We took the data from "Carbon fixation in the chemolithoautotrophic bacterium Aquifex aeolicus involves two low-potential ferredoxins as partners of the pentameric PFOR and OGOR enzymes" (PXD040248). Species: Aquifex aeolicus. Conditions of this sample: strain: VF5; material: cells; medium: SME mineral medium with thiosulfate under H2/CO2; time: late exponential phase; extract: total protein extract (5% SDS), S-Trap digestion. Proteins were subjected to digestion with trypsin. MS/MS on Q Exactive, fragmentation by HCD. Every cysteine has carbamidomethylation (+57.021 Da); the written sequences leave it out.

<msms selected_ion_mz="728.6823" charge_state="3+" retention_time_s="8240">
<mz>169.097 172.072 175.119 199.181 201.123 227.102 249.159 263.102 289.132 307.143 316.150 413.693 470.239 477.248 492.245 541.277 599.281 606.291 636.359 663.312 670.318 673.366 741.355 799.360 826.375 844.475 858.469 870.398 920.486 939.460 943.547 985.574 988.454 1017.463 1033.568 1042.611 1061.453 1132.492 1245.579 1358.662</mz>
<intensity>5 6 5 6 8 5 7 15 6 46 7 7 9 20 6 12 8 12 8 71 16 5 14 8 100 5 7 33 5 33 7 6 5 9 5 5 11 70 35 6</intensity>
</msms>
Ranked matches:
  APPFQEAEFDIIYGEGICK - firm
PTMs: only the fixed ones
Calculated monoisotopic mass: 2183.0245 Da
Mass error: +0.3 ppm
Explained intensity: 81%
Protein match: Protein RecA (recA, O67905)
Residues: 254-272
Taxon: Aquifex aeolicus
Specificity: one end was not made by the enzyme
Order not shown by the fragments: A1-P2, P3-Q5, G16-I17, C18-K19
Fragment ions: 169.097 = b2; 263.102 = FD internal; 289.132 = y2-18; 307.143 = y2; 413.693 = y7^2; 470.239 = PPFQ internal; 477.248 = y4; 541.277 = b5; 599.281 = PPFQE internal; 606.291 = y5; 663.312 = y6; 670.318 = b6; 741.355 = b7; 826.375 = y7; 870.398 = b8; 939.460 = y8; 1017.463 = b9; 1132.492 = b10; 1245.579 = b11; 1358.662 = b12